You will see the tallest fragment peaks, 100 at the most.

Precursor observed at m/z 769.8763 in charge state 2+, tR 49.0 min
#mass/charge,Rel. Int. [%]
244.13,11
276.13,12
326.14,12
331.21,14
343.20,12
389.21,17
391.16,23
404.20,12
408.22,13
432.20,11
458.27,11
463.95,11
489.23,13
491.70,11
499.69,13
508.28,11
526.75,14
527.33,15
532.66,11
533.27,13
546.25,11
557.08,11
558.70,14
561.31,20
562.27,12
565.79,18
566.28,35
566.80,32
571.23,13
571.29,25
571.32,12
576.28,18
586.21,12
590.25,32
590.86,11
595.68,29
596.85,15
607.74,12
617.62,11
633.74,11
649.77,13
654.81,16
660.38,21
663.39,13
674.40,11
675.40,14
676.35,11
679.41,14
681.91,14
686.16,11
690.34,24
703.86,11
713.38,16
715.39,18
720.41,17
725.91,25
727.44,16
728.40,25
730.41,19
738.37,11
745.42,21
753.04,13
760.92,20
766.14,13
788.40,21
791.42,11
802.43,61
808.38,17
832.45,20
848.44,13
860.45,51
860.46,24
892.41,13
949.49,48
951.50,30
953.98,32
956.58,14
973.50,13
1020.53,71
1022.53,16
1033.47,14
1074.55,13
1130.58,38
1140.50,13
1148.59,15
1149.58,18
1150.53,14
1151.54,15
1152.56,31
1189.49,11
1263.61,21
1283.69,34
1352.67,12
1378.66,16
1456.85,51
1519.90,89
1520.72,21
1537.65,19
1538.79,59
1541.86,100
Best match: DAGFQAFADKVLDAA
Estimated confidence: secure
Modifications: none
Molecular formula: C69H103N17O23
Precursor error: -2.1 ppm
Matched intensity: 26%
Bonds covered: 9 of 14
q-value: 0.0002
Protein match: Elongation factor Ts (tsf, P0A6P3)
Species: Escherichia coli
Measured neutral mass: 1537.738 Da
Specificity: one end was not made by the enzyme
Stretches of unproven order: D1-A2, G3-F4, D9-V11
Fragment assignments: 1020.53 [y(10)]; 802.43 [y(8)]; 949.49 [y(9)]; 1130.58 [y(11)-H2O]; 566.28 [y(11)-NH3^2+]; 590.25 [b(6)]; 391.16 [b(4)]; 1263.61 [b(12)]; 565.79 [y(11)-H2O^2+]; 1149.58 [y(11) isotope]; 389.21 [y(4)]; 808.38 [b(8)]; 713.38 [y(7)-H2O]; 1378.66 [b(13)]; 1151.54 [b(11) isotope]; 1148.59 [y(11)]; 1033.47 [b(10)-H2O]; 1150.53 [b(11)]; 1352.67 [y(13)]; 276.13 [int. AGF]; 343.20 [int. DKV]; 703.86 [y(14)-NH3^2+]

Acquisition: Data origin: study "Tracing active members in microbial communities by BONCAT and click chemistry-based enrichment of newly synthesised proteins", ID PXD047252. Species listed for the study: Saccharomyces cerevisiae and Escherichia coli str. K-12 substr. W3110. Sample details: extract: newly synthesised protein eluate (amino acid-blocked streptavidin beads). Proteolysis: trypsin. For these measurements the instrument was Bruker Daltonics timsTOF series.